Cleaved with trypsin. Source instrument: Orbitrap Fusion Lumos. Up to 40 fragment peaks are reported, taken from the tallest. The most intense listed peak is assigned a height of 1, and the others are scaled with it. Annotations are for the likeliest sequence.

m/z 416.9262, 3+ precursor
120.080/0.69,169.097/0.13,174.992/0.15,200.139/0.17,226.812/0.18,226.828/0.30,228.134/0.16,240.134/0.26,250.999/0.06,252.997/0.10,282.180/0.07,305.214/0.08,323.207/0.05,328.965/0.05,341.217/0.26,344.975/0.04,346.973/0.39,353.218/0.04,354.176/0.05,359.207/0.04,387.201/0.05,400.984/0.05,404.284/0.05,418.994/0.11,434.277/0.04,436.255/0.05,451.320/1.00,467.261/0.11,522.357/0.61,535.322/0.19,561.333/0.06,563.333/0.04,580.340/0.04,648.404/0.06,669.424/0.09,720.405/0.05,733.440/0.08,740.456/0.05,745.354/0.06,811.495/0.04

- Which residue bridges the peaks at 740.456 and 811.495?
  Gap: 71.039 | Match: alanine (A) | Residue mass: 71.037

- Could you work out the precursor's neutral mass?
  Using (m/z − 1.00728) × 3, the mass is 1247.757 Da.

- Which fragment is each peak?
    451.320 y1
  522.357 y2
  669.424 y3
  740.456 y4
  811.495 y5
  228.134 b2
  341.217 b3
  580.340 b6
  323.207 b3-H2O
  200.139 a2
  169.097 int(PA)
  240.134 int(PAA)
  282.180 int(LPA)
  353.218 int(LPAA)
  387.201 int(PAAF)
  120.080 imm(F)
  305.214 intact tag

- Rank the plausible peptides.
  NLLPAAFAK[+304.2071]
Assignment confidence: 0.99
Could also be: none found

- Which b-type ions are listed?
  b2, b3 and b6.

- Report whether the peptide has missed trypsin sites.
  No missed sites.